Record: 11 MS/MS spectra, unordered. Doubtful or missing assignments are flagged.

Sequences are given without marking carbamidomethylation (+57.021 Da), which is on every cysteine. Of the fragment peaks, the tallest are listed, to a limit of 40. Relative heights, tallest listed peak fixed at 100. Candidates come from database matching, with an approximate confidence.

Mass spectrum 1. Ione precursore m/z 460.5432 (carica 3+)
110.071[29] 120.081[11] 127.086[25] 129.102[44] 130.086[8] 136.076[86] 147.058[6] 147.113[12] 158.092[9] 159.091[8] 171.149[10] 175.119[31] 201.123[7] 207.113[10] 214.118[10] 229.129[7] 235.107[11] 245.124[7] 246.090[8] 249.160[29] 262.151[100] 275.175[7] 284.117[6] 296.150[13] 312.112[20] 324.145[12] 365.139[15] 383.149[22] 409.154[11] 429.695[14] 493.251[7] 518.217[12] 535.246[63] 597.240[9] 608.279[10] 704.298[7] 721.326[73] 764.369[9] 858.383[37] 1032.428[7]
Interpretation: [+43.0058]-IYAMHWGTDSR, probability 99%
Formula: C60H86N18O18S | Error: -0.8 ppm
Fragment annotation: {"175.119": "y1", "262.151": "y2", "535.246": "y5", "721.326": "y6", "858.383": "y7", "429.695": "y7++", "158.092": "y1-NH3", "245.124": "y2-NH3", "518.217": "y5-NH3", "704.298": "y6-NH3", "129.102": "a1", "207.113": "YA-CO internal", "235.107": "YA internal", "296.150": "HW-CO internal", "324.145": "HW internal", "110.071": "H immonium", "136.076": "Y immonium", "159.091": "W immonium"}

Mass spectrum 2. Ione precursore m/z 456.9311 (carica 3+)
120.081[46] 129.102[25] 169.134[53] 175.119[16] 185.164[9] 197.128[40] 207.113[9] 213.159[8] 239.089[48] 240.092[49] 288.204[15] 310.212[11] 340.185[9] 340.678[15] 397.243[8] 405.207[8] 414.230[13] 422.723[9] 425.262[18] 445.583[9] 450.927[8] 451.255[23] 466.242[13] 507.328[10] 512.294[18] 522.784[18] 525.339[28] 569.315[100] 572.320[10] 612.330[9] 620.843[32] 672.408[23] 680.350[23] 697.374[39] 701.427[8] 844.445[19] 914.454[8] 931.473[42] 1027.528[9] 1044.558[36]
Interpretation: KPVLSFQGSHLR, probability 99%
Formula: C62H101N19O16 | Error: +3.0 ppm
Fragment annotation: {"175.119": "y1", "288.204": "y2", "425.262": "y3", "512.294": "y4", "569.315": "y5", "697.374": "y6", "844.445": "y7", "422.723": "y7++", "931.473": "y8", "466.242": "y8++", "1044.558": "y9", "522.784": "y9++", "572.320": "y10++", "620.843": "y11++", "414.230": "y11+++", "525.339": "b5", "672.408": "b6", "680.350": "y6-NH3", "340.185": "y6-H2O++", "340.678": "y6-NH3++", "914.454": "y8-NH3", "1027.528": "y9-NH3", "612.330": "y11-NH3++", "507.328": "b5-H2O", "450.927": "prec-H2O+++", "451.255": "prec-NH3+++", "169.134": "PV-CO internal", "185.164": "VL-CO internal", "197.128": "PV internal", "213.159": "VL internal", "310.212": "PVL internal", "397.243": "PVLS internal", "120.081": "F immonium"}

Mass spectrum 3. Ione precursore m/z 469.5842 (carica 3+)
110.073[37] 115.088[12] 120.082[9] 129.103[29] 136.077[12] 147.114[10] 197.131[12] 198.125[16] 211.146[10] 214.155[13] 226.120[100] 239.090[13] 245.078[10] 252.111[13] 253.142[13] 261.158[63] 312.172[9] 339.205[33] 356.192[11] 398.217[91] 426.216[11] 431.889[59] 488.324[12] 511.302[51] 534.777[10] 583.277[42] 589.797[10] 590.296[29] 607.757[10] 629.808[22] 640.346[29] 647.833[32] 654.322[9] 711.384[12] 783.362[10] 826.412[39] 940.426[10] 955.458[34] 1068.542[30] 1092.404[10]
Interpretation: IPQIEDAEIHNK, probability 99%
Formula: C61H99N17O21 | Error: +7.5 ppm
Fragment annotation: {"147.114": "y1", "261.158": "y2", "398.217": "y3", "511.302": "y4", "640.346": "y5", "711.384": "y6", "356.192": "y6++", "826.412": "y7", "955.458": "y8", "1068.542": "y9", "534.777": "y9++", "431.889": "y11+++", "211.146": "b2", "339.205": "b3", "129.103": "y1-H2O", "589.797": "y10-H2O++", "590.296": "y10-NH3++", "198.125": "PQ-CO internal", "226.120": "PQ internal", "245.078": "ED internal", "252.111": "HN internal", "583.277": "PQIED internal", "110.073": "H immonium"}

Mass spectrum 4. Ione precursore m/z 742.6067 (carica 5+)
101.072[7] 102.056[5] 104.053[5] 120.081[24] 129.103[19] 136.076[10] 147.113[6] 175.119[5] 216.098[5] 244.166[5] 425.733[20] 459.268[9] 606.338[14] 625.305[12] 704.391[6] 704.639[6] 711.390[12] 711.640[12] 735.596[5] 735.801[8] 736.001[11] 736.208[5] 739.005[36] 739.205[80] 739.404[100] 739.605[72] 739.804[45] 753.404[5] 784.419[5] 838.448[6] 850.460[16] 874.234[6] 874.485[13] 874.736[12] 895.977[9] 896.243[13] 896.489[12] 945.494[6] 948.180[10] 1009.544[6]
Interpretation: QSSEITRTITKLSFVKVDSHFRQGIPFFGQVR, probability 90%
Formula: C168H266N48O47 | Error: +1.9 ppm
Fragment annotation: {"175.119": "y1", "459.268": "y4", "606.338": "y5", "753.404": "y6", "850.460": "y7", "425.733": "y7++", "838.448": "y14++", "945.494": "y16++", "1009.544": "y17++", "784.419": "y20+++", "216.098": "b2", "101.072": "a1", "739.005": "prec-H2O^5", "739.205": "prec-NH3^5", "102.056": "E immonium", "120.081": "F immonium", "739.404": "prec-NH3^5 13C", "739.605": "prec-NH3^5 13C2", "739.804": "prec-NH3^5 13C3"}

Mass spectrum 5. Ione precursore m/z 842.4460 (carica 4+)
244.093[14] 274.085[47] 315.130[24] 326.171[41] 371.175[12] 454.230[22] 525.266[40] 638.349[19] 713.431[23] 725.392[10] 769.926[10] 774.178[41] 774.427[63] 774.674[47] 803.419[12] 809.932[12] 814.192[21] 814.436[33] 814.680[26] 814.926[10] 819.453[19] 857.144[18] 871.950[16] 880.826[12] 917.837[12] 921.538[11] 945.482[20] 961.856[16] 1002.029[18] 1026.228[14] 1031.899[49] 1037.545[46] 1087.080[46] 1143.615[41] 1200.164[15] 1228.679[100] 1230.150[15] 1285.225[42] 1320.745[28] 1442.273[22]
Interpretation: [+42.0106]-ACPLDQAIGLLVAIFHKYSGREGDKHTLSK, probability 90%
Formula: C150H240N42O44S | Error: -0.2 ppm
Fragment annotation: {"713.431": "y6", "803.419": "y14++", "871.950": "y15++", "945.482": "y16++", "1002.029": "y17++", "1037.545": "y18++", "1087.080": "y19++", "1143.615": "y20++", "1200.164": "y21++", "1228.679": "y22++", "819.453": "y22+++", "1285.225": "y23++", "857.144": "y23+++", "1320.745": "y24++", "880.826": "y24+++", "1442.273": "y26++", "961.856": "y26+++", "1031.899": "y28+++", "774.178": "y28++++", "274.085": "b2", "244.093": "DQ internal", "315.130": "DQA internal", "326.171": "PLD internal", "371.175": "CPL internal", "454.230": "PLDQ internal", "525.266": "PLDQA internal", "638.349": "PLDQAI internal", "774.427": "y28++++ 13C", "774.674": "y28++++ 13C2"}

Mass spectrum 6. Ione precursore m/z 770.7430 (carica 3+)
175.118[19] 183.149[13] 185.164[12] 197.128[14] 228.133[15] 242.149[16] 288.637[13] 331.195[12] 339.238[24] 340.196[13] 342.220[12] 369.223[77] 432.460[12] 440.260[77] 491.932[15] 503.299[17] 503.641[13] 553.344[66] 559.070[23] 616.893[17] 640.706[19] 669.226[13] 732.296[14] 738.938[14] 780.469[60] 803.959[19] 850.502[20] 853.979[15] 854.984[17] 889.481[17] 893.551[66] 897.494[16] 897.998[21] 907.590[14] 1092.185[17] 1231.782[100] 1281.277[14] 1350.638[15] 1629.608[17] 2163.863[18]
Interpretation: AGLNCSTENMPIKINLIAPPR via the M+1 peak, probability 90%
Formula: C99H169N29O30S2
Fragment annotation: {"175.118": "y1", "369.223": "y3", "440.260": "y4", "553.344": "y5", "780.469": "y7", "893.551": "y8", "1231.782": "y11", "738.938": "y13++", "853.979": "y15++", "897.494": "y16++", "242.149": "b3", "228.133": "LN internal", "339.238": "PIK internal", "897.998": "y16++ 13C"}

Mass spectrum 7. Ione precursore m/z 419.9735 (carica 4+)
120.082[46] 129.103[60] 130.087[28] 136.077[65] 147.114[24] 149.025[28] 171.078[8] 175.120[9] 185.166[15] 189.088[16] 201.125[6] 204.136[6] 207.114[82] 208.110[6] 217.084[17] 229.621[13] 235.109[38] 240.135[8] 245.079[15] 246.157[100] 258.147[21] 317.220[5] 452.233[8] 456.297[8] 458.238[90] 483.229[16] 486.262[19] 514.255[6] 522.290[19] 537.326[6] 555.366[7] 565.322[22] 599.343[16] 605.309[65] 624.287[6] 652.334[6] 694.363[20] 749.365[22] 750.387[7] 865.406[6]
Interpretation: IKEDILTDEDEKTK, probability 90%
Formula: C71H121N17O29 | Error: +7.9 ppm
Fragment annotation: {"147.114": "y1", "749.365": "y6", "483.229": "y8++", "486.262": "b4", "599.343": "b5", "129.103": "y1-H2O", "130.087": "y1-NH3"}

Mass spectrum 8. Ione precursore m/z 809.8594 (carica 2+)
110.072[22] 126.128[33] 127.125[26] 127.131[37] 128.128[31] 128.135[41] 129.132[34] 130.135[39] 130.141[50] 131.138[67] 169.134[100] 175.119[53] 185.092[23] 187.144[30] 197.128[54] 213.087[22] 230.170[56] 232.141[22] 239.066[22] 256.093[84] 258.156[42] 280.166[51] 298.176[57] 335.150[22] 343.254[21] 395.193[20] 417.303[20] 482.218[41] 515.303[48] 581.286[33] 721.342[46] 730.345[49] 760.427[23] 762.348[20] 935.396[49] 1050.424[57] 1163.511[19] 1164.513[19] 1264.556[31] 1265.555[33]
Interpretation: [+43.0058]-DPVTIDCGHVFCR, probability 99%
Formula: C67H103N21O22S2 | Error: +0.9 ppm
Fragment annotation: {"175.119": "y1", "335.150": "y2", "482.218": "y3", "581.286": "y4", "935.396": "y7", "1050.424": "y8", "1163.511": "y9", "1264.556": "y10", "256.093": "b2", "280.166": "PVT-H2O internal", "298.176": "PVT internal", "110.072": "H immonium", "1164.513": "y9 13C", "1265.555": "y10 13C"}

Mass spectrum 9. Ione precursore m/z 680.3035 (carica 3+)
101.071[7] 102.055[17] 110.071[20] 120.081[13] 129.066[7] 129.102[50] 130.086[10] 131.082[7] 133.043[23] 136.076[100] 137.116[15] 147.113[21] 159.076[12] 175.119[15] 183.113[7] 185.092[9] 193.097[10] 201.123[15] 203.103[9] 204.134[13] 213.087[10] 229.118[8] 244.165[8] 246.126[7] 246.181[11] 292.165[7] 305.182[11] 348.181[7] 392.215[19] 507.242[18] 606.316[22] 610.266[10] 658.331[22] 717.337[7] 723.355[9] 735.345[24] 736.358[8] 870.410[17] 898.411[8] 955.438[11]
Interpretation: GTYKCICNSGYEVDSTGK, probability 99%
Formula: C84H131N23O32S2 | Error: +5.6 ppm
Fragment annotation: {"147.113": "y1", "204.134": "y2", "305.182": "y3", "392.215": "y4", "507.242": "y5", "606.316": "y6", "735.345": "y7", "898.411": "y8", "955.438": "y9", "159.076": "b2", "610.266": "b5", "723.355": "b6", "129.102": "y1-H2O", "130.086": "y1-NH3", "717.337": "y7-H2O", "131.082": "a2", "201.123": "EV-CO internal", "229.118": "EV internal", "292.165": "YK internal", "102.055": "E immonium", "133.043": "C(cam) immonium", "136.076": "Y immonium"}

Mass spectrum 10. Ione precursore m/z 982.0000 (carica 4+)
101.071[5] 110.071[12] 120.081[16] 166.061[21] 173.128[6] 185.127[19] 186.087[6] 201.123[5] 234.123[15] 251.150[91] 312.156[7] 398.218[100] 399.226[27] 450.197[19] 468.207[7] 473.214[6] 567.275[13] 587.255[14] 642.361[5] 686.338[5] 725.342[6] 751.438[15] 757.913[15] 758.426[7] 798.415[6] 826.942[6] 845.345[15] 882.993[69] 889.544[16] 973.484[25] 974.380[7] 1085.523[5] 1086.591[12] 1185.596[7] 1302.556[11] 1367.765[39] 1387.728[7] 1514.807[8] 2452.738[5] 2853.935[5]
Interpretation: [+42.0106]-TLKGNPIGLNMLSNNKKLSENTQNTSLCSGTVVHGR, probability 60%
Fragment annotation: {"1085.523": "y20-H2O++", "101.071": "Q immonium", "110.071": "H immonium"}

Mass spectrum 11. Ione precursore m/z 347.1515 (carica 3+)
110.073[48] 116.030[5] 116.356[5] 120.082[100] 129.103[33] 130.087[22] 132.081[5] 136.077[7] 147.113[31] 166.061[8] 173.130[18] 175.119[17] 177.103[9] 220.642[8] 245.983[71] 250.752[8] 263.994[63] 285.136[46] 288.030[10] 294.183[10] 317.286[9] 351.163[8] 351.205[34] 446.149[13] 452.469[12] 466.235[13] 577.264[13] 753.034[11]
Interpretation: FHCQ[+0.9840]DGFK, probability 98%
Formula: C46H62N12O14S | Error: +9.4 ppm
Fragment annotation: {"147.113": "y1", "294.183": "y2", "351.205": "y3", "466.235": "y4", "285.136": "b2", "129.103": "y1-H2O", "130.087": "y1-NH3", "577.264": "y5-H2O", "110.073": "H immonium", "120.082": "F immonium"}

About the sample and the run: Organism: Homo sapiens. The proteins had been digested by trypsin. Fragmentation was carried out by HCD.